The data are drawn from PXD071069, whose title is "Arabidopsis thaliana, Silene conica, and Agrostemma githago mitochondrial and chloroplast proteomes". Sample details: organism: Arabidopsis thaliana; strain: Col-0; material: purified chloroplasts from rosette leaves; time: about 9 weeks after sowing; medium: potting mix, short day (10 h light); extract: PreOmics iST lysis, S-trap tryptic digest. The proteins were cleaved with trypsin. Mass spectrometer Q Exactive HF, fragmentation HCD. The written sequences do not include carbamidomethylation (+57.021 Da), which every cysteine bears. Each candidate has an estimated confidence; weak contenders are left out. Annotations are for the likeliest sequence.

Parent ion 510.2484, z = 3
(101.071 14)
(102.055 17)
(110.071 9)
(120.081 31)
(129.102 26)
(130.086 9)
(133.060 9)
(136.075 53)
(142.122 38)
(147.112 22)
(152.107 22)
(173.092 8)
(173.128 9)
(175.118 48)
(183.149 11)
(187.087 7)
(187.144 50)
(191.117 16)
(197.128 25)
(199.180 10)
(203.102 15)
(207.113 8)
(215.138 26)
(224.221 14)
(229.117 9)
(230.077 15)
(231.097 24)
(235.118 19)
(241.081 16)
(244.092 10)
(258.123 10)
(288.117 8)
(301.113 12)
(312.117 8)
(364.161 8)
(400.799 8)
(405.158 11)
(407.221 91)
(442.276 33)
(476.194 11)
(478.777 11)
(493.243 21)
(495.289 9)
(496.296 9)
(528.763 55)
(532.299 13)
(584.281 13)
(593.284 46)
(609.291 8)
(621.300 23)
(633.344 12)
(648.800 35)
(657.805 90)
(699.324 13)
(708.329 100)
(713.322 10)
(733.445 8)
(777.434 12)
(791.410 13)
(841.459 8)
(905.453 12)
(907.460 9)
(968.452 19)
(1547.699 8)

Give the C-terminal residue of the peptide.
R, that is, arginine.

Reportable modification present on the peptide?
Nope.

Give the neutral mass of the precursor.
The neutral mass is 1527.723 Da, from (m/z − 1.00728) × 3.

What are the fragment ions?
y1	175.12
y6^2	407.22
y8^2	493.24
y9^2	528.76
y10^2	593.28
y11^2	657.81
y12^2	708.33
b2	215.14
y4-NH3	532.30
y5-NH3	633.34
y8-NH3	968.45
y10-H2O^2	584.28
y11-H2O^2	648.80
y12-H2O^2	699.32
b2-H2O	197.13
a2	187.14
TA internal	173.09
TE-CO internal	203.10
TE internal	231.10
AGD internal	244.09
imm E	102.06
imm F	120.08
imm Y	136.08

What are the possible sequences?
LTEEAGDYTAFRR [0.90]

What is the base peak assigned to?
m/z 708.329 is y12^2: the last 12 residues (TEEAGDYTAFRR), charge 2+.

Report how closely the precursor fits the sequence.
Calc. m/z 510.2512, error -5.5 ppm.